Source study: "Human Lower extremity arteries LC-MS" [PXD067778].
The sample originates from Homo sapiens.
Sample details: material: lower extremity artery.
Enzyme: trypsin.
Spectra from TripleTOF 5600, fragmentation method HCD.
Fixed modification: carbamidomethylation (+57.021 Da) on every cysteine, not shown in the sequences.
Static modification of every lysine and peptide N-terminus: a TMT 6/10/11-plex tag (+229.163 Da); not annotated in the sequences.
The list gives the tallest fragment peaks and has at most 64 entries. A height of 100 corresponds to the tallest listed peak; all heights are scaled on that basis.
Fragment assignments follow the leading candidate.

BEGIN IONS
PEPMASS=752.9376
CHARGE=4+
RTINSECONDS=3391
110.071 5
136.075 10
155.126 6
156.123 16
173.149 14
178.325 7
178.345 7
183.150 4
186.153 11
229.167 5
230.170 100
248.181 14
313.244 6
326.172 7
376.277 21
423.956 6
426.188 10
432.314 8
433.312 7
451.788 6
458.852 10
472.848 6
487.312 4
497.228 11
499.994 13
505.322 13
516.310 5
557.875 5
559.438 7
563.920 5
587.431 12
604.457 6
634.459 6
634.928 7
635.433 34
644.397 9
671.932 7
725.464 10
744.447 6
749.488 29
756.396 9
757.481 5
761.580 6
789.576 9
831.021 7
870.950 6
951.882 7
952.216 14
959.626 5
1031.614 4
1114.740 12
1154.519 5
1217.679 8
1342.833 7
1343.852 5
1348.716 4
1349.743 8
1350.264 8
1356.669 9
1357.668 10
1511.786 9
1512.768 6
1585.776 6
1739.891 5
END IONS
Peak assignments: y1 376.277, y2 505.322, y5^2+ 451.788, y6 1031.614, y6^2+ 516.310, y8 1217.679, y9 1348.716, y10 1511.786, y10^2+ 756.396, y12 1739.891, b1 587.431, b2^2+ 472.848, b5^2+ 635.433, b5^3+ 423.956, b7^2+ 749.488, b7^3+ 499.994, b8^2+ 831.021, y2-H2O 487.312, y3-NH3 644.397, y4-NH3 757.481, a1 559.438, PLD internal 326.172, immonium Y 136.075, whole tag 230.170
Top hit: KKPLDIDYMGEEQLREK
P(correct): 99%
Also possible: none close
Mods: only the fixed ones; Formula: C123[13C]16H230N28[15N]4O38S; Calculated monoisotopic mass: 3007.7188 Da; Error: +0.8 ppm; Cleavages seen: 10 of 16; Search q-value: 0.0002; Protein match: Isoform 2 of Troponin T, slow skeletal muscle (TNNT1, P13805-2); Position in protein: 179-195; Order taken from the database: P3-D5, I6-D7, G10-E11, Q13-R15